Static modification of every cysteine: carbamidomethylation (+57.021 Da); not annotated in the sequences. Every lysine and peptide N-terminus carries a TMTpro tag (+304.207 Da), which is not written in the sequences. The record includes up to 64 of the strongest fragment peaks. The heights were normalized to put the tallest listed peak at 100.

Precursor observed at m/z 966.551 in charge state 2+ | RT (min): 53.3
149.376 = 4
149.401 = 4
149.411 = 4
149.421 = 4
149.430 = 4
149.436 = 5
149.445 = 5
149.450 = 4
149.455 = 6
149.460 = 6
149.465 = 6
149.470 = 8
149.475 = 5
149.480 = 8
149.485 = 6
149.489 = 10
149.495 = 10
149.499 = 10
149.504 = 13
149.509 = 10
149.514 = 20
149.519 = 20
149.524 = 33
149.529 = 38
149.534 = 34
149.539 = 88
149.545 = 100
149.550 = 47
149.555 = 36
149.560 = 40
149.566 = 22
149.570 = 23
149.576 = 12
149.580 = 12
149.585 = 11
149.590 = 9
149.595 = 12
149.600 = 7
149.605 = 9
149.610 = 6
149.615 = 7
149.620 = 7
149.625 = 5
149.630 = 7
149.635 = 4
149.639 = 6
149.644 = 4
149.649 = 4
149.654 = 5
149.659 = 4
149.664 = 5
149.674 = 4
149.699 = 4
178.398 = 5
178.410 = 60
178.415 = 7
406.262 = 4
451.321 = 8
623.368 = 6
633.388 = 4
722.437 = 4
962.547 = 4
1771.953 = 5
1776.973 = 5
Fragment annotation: y(1) (451.321); y(3) (623.368); y(4) (722.437); b(1) (406.262); b(4) (633.388); b(7) (962.547)
Suggested sequence: TVGATVEFTVGDK (50%) / something unlisted (50%)
Precursor neutral mass: 1931.087 Da

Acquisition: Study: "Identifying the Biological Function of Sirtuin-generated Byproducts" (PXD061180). Material from Homo sapiens was analysed. Conditions of this sample: strain: HCT116; material: cell lysate; extract: soluble fraction after 48-58 °C heat gradient; multiplexed treatments: water control, O-acetyl-ADP-ribose, ADP-ribose, nicotinamide, NAD, AMP (1 mM each). Proteolytic enzyme: trypsin. Fragmentation was carried out by HCD, with Orbitrap Fusion Lumos as the instrument.